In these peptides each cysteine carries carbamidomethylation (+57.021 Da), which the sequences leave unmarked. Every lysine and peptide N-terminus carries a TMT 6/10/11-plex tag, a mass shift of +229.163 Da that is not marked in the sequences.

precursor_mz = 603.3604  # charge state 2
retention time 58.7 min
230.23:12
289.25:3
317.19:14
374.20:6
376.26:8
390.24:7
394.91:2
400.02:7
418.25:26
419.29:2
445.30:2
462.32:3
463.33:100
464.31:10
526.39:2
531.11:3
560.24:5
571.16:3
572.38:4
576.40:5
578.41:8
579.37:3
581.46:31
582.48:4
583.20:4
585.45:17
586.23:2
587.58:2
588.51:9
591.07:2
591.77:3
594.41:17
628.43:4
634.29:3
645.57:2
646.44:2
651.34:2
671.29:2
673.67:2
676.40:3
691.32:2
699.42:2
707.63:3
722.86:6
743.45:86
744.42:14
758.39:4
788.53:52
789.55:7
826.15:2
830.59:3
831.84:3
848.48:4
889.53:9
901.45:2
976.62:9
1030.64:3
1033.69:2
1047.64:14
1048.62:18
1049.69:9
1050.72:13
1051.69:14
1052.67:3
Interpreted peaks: 376.26: y1, 463.33: y2, 578.41: y3, 788.53: y5, 889.53: y6, 317.19: b1, 418.25: b2, 628.43: b4, 743.45: b5, 830.59: b6, 289.25: a1, 390.24: a2, 594.41: p-18^2, 419.29: b2 isotope, 464.31: y2 isotope, 579.37: y3 isotope, 744.42: b5 isotope, 789.55: y5 isotope
Peptide call: STPLDSK [99%]
Elemental formula: C47[13C]8H94N10[15N]2O17
Calculated monoisotopic mass: 1204.7069 Da
Error: -0.5 ppm
Share of listed intensity explained: 59%
Bonds covered: 5 of 6
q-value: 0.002
Species: Mus musculus
Precursor neutral mass: 1204.706 Da

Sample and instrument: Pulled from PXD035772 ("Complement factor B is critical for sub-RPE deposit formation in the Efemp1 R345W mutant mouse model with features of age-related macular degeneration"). The material is from Mus musculus. Protease for the digest: trypsin. Measured on Orbitrap Fusion Lumos (CID). Fragment tolerance: 0.5 m/z.